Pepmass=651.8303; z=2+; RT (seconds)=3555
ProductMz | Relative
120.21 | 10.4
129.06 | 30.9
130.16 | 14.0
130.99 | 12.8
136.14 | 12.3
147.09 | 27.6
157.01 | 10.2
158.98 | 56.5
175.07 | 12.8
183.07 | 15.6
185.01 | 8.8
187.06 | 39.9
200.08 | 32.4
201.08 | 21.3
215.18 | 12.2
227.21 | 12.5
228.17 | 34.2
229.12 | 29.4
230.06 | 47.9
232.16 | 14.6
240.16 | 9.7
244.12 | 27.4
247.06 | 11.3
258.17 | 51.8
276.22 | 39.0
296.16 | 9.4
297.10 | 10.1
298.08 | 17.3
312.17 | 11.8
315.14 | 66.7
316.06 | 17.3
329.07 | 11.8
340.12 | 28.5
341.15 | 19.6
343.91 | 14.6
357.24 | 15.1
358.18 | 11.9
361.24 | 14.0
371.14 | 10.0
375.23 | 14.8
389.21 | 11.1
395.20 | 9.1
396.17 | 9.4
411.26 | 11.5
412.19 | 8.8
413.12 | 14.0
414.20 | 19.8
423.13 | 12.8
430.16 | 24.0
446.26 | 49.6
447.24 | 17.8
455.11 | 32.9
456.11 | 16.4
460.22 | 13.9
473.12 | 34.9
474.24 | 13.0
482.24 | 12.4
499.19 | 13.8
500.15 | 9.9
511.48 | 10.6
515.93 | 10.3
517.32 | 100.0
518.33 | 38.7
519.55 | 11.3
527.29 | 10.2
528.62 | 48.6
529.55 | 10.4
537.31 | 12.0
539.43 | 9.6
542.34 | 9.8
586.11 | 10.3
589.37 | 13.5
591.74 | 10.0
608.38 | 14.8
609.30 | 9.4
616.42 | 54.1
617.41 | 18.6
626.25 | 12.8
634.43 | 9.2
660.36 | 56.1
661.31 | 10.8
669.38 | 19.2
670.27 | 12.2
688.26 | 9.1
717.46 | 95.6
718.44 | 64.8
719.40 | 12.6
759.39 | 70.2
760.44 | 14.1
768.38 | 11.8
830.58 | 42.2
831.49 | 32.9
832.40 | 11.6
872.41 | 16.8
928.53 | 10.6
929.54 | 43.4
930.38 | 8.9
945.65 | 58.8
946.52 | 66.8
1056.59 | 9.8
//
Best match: (+43.01)-DAQDLTVAGIEK
Estimated confidence: 70%
Other candidates: none of these (prob. 30%)
Matched peaks:
y1: 147.09
y2: 276.22
y3: 389.21
y4: 446.26
y5: 517.32
y6: 616.42
y7: 717.46
y8: 830.58
y9: 945.65
y10 2+: 537.31
b1: 158.98
b2: 230.06
b3: 358.18
b4: 473.12
y1-H2O: 129.06
y9-NH3: 928.53
y10-NH3: 1056.59
b3-H2O: 340.12
b4-H2O: 455.11
b7-H2O: 768.38
y4 iso1: 447.24
b4 iso1: 474.24
y5 iso1: 518.33
y6 iso1: 617.41

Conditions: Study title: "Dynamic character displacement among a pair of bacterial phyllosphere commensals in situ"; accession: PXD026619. The study's record names Rhizobium sp. Leaf68 and Sphingomonas sp. Leaf257. Proteolysis was carried out with trypsin. MS instrument: Orbitrap Fusion | fragmentation: HCD. The fragment scans are low resolution (about ±0.5 m/z).